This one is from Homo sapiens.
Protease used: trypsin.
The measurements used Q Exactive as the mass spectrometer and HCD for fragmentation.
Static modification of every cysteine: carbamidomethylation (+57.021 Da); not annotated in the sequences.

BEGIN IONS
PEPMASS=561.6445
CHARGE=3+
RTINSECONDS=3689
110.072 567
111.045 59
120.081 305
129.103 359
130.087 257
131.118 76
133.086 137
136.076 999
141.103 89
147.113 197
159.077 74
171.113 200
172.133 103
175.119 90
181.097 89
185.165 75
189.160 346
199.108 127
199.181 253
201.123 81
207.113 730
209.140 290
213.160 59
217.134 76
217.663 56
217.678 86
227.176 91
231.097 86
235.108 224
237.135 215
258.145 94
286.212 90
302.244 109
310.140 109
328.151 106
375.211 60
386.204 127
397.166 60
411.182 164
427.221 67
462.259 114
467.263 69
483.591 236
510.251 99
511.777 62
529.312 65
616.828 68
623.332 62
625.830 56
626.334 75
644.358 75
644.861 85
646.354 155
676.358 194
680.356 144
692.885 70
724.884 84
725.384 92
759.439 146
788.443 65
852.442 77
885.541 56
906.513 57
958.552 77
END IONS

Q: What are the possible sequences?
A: LCHVLGPFLK[+114.0429]EQK
ID confidence: 0.90

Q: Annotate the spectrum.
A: 110.072 imm. H, 129.103 y1-18, 120.081 imm. F, 130.087 y1-17, 147.113 y1, 411.182 b3, 646.354 y4, 759.439 y5, 680.356 b6, 386.204 y3-18, 510.251 b4, 258.145 y2-17, 623.332 b5, 397.166 int(CHV), 906.513 y6

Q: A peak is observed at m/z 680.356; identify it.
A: The peak at m/z 680.356 comes from b6, that is, the first 6 residues (LCHVLG), charge 1+.